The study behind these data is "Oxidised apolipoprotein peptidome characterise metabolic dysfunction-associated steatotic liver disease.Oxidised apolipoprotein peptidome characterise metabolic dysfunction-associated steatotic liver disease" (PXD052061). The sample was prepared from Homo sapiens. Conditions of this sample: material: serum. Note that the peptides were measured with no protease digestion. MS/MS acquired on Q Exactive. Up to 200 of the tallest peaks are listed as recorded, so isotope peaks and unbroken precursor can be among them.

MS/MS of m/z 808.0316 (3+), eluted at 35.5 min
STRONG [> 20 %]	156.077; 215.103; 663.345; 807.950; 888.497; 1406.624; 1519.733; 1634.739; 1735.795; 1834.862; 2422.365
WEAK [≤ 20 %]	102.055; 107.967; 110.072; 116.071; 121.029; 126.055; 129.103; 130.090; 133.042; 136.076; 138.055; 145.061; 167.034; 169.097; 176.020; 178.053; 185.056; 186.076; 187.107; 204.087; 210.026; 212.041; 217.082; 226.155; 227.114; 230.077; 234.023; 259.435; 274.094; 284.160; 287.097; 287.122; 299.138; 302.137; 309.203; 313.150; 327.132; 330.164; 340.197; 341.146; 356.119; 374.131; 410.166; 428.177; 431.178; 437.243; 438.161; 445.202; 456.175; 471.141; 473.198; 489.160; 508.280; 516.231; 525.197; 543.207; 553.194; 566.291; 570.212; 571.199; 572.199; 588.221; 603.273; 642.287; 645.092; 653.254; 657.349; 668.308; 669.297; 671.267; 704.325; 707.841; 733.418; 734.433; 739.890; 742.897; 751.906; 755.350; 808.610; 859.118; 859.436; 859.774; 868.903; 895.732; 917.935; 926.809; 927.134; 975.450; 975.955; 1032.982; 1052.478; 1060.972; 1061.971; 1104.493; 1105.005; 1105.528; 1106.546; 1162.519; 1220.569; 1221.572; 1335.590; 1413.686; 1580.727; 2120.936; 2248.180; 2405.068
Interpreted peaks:
156.08	y1
227.11	y2
340.20	y3
566.29	y5
663.35	y6
888.50	y8
1105.53	y10
1220.57	y11
1335.59	y12
668.31	y12²⁺
1406.62	y13
1519.73	y14
1634.74	y15
1735.80	y16
1834.86	y17
917.94	y17²⁺
975.45	y18²⁺
2120.94	y20
1060.97	y20²⁺
1104.49	y21²⁺
215.10	b2
302.14	b3
473.20	b5
588.22	b6
1052.48	y20-NH3²⁺
341.15	b4-H2O
456.18	b5-NH3
570.21	b6-H2O
571.20	b6-NH3
187.11	a2
445.20	a5
145.06	int(SG)
217.08	int(TD)
226.16	int(PK)
230.08	int(ND)
287.10	int(GND)
330.16	int(TDI)
374.13	int(DSGN)
431.18	int(DVTD)
102.06	imm(E)
110.07	imm(H)
133.04	imm(C(cam))
572.20	b6-NH3+i
975.96	y18²⁺+i
1221.57	y11+i
Possible peptides:
  VDSGNDVTDIADDGC[Carbamidomethyl]PKPPEIAH - near certain
Modified residues: carbamidomethylation on C15; Molecular formula: C100H156N28O40S; Calculated monoisotopic mass: 2421.0754 Da; Matched intensity: 62%; Bond coverage: 17 of 22; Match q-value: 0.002; Protein: Haptoglobin (HP, P00738); Protein positions: 19-41; Precursor neutral mass: 2421.073 Da; Order not shown by the fragments: V1-D2, G4-N5, G14-C15, P16-K17, P19-E20